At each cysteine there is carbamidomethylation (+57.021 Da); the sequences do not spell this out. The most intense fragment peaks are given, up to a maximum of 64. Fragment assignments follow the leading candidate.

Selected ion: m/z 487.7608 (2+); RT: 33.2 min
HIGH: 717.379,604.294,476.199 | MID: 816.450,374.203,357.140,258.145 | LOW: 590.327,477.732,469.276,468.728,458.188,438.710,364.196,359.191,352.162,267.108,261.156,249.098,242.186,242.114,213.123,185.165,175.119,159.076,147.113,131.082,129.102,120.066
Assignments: y1 at 120.066, y5 at 476.199, y6 at 604.294, y7 at 717.379, y7^2+ at 359.191, y8 at 816.450, b2 at 159.076, b3 at 258.145, y5-H2O at 458.188, a2 at 131.082, internal PGS at 242.114, internal LK at 242.186, internal PGSD at 357.140
Likeliest peptide: TGVLKPGSDT
Assignment confidence: 99%
Theoretical neutral mass: 973.5080 Da
Precursor mass error: -1.0 ppm
Share of listed intensity explained: 77%
Organism: Homo sapiens
Termini: one end was not made by the enzyme

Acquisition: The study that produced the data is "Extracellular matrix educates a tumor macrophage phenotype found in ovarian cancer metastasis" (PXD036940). The biological material was derived from Homo sapiens. Experimental condition: clinical group: ovarian cancer metastasis; extract: ECM enrichment, urea solubilization, trypsin digest. enzyme=trypsin. Instrument | Q Exactive.